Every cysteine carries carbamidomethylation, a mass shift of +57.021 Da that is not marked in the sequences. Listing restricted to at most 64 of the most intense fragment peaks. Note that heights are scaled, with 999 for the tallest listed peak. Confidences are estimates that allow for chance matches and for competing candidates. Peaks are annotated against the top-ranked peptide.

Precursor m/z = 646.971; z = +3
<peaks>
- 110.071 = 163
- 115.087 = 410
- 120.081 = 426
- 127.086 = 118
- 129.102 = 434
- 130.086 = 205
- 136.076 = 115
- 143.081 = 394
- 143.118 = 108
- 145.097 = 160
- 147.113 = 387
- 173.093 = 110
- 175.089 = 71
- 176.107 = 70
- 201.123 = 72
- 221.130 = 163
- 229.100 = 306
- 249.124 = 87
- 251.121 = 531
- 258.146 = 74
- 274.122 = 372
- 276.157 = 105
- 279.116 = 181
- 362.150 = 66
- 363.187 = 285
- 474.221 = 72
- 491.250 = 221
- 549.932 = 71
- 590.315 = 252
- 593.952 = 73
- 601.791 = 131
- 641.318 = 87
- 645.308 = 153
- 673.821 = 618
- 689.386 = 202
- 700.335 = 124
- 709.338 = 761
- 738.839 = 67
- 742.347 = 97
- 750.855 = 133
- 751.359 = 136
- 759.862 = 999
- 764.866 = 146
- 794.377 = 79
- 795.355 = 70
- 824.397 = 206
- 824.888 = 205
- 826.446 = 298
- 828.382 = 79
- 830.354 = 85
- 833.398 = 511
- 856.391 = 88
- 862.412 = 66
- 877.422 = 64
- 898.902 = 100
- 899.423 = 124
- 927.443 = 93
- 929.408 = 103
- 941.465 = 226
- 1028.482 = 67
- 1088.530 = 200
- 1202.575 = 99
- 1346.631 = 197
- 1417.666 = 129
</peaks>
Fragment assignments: 147.113 is y1 +K; 276.157 is y2 +E; 363.187 is y3 +S; 491.250 is y4 +Q; 590.315 is y5 +V; 689.386 is y6 +V; 826.446 is y7 +H; 941.465 is y8 +N[+0.9840]; 1088.530 is y9 +F; 1202.575 is y10 +N; 601.791 is y10++; 645.308 is y11++ +S; 1346.631 is y12 +G; 673.821 is y12++; 1417.666 is y13 +A; 709.338 is y13++; 759.862 is y14++ +T; 833.398 is y15++ +F; 898.902 is y16++ +M; 143.081 is b2 +AA; 274.122 is b3 +M; 129.102 is y1-H2O; 130.086 is y1-NH3; 258.146 is y2-H2O; 173.093 is y3-H2O++; 474.221 is y4-NH3; 700.335 is y13-H2O++; 750.855 is y14-H2O++; 751.359 is y14-NH3++; 824.397 is y15-H2O++; 824.888 is y15-NH3++; 115.087 is a2; 221.130 is internal FT-CO; 249.124 is internal FT; 251.121 is internal MF-CO; 279.116 is internal MF; 110.071 is H immonium; 120.081 is F immonium
Interpretation: AAMFTAGSNFN[+0.9840]HVVQSEK
ID confidence: 0.99
Modifications: deamidation on N11
Elemental formula: C84H127N23O28S
Matched intensity: 80%
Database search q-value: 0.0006
Protein: Protein-S-isoprenylcysteine O-methyltransferase (Icmt, Q9EQK7)
Position in protein: 175-192
Protein's organism: Mus musculus
Residues the ladder does not order: none

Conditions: Species in the dataset: Homo sapiens and Mus musculus. Sample conditions: strain: C57BL/6; material: cerebellum; genotype: wild type; extract: whole tissue lysate (8 M urea); method: Orbitrap Exploris 480. Digestion: trypsin. Fragmentation method: HCD.